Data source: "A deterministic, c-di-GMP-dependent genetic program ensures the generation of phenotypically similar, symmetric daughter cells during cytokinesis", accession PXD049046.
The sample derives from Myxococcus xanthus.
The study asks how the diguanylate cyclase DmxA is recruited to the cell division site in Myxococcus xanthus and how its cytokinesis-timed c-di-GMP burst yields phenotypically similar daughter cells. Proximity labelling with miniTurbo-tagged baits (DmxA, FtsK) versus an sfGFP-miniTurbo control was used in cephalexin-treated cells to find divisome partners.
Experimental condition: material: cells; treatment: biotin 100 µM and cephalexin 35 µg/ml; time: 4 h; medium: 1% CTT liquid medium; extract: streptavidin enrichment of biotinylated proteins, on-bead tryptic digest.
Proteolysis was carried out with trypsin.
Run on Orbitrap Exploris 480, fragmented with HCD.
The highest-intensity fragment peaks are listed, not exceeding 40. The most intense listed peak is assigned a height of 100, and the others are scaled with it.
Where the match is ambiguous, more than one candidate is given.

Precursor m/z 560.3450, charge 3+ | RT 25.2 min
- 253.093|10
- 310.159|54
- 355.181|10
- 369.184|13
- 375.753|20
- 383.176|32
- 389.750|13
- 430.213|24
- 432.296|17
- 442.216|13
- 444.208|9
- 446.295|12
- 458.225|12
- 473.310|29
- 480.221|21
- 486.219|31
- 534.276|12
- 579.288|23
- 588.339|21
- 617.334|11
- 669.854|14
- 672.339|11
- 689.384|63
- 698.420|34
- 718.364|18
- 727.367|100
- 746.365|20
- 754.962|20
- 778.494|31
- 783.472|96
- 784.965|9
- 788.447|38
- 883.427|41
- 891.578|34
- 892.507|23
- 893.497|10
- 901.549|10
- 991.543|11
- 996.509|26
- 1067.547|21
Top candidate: LGIQRPLLVTDAGVVK
Posterior probability: 0.99
Molecular formula: C76H135N21O21
Mass error: -0.6 ppm
Share of listed intensity explained: 39%
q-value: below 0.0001
Neutral mass: 1678.013 Da
Fragment annotation:
mz,ion
473.310,y5
588.339,y6
689.384,y7
788.447,y8
698.420,y13 2+
754.962,y14 2+
783.472,y15 2+
778.494,b7
389.750,b7 2+
891.578,b8
446.295,b8 2+